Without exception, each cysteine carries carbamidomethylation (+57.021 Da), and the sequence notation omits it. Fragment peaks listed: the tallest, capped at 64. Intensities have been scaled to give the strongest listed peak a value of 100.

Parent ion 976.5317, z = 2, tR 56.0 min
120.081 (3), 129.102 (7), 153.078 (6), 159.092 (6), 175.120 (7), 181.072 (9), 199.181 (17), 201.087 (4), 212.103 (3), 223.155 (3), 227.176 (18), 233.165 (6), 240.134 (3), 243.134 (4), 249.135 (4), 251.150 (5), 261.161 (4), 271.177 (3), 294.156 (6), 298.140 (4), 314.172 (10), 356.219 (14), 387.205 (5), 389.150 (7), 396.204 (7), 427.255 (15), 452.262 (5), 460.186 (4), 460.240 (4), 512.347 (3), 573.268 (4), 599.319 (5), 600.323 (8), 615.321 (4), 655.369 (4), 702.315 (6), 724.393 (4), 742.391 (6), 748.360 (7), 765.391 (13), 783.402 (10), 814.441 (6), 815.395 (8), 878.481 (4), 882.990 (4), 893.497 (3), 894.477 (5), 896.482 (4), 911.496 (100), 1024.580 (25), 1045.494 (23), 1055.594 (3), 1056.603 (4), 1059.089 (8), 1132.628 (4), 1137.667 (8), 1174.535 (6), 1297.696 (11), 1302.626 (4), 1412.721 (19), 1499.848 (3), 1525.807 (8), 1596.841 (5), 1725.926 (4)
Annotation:
| m/z | ion |
|---|---|
| 129.10 | y1-H2O |
| 199.18 | a2 |
| 201.09 | internal EA |
| 227.18 | b2 |
| 243.13 | internal LE |
| 314.17 | internal LEA |
| 356.22 | b3 |
| 387.21 | internal CIL |
| 389.15 | internal LDC |
| 427.26 | b4 |
| 452.26 | internal PPTR |
| 460.19 | internal ALDC |
| 460.24 | y4 |
| 599.32 | y5-NH3 |
| 655.37 | b6 |
| 814.44 | y7 |
| 815.40 | b7 |
| 894.48 | y8-NH3 |
| 911.50 | y8 |
| 1024.58 | y9 |
| 1137.67 | y10 |
| 1297.70 | y11 |
| 1412.72 | y12 |
| 1525.81 | y13 |
| 1596.84 | y14 |
Best hit: LLEALDCILPPTRPTDK, probability 0.99
Modifications: only the fixed ones
Formula: C86H146N22O27S
Precursor mass error: +2.0 ppm
Explained intensity: 59%
Residues whose order the peaks leave open: P11-R13, P14-K17

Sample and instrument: The sample comes from Homo sapiens. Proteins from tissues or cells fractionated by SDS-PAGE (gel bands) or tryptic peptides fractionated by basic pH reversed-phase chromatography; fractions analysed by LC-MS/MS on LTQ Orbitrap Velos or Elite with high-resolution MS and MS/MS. Recorded for this sample: clinical group: histologically normal; time: adult; material: monocytes; extract: basic reversed-phase peptide fractionation; method: basic reversed-phase fractionation, LTQ Orbitrap Elite; fraction: 05. Fragmentation mode: HCD.